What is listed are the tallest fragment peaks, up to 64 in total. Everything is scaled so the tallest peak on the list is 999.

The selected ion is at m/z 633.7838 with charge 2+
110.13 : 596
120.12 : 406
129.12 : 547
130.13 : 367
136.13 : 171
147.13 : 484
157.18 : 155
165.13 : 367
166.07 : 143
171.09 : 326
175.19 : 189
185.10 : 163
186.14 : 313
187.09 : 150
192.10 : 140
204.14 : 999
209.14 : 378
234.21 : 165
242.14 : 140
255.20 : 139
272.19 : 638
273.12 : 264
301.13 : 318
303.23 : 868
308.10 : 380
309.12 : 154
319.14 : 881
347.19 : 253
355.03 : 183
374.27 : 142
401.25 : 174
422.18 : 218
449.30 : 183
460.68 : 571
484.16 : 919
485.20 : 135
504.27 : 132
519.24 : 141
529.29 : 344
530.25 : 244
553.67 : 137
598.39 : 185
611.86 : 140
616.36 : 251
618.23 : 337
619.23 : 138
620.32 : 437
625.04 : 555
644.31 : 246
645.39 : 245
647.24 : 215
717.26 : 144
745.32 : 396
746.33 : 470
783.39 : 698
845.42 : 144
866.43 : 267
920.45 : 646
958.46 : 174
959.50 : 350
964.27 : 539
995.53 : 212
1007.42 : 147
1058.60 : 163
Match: C[+57.0215]WHYTTDVGK
Reliability: almost certain, 99%
Modifications: carbamidomethylation on C1
Explained intensity: 50%
Cleavages seen: 8 of 9
Measured neutral mass: 1265.553 Da
Peak annotations: imm. H = 110.13; y1-H2O = 129.12; imm. Y = 136.13; y1 = 147.13; y2-H2O = 186.14; y2 = 204.14; y3 = 303.23; a2 = 319.14; b2 = 347.19; y4-NH3 = 401.25; y8²⁺ = 460.68; b3 = 484.16; b3 isotope = 485.20; y5 = 519.24; y9²⁺ = 553.67; y6 = 620.32; precursor-H2O²⁺ = 625.04; b4 = 647.24; y7 = 783.39; y8 = 920.45; b7 = 964.27

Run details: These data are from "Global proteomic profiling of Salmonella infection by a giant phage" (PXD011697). In terms of species, the sample is from Salmonella phage SPN3US. Sample details: material: cells; medium: M9CA medium with glucose. For digestion, trypsin was used. Analysis was carried out on Orbitrap Fusion Lumos. Low-resolution MS/MS; allow 0.5 m/z on fragment masses.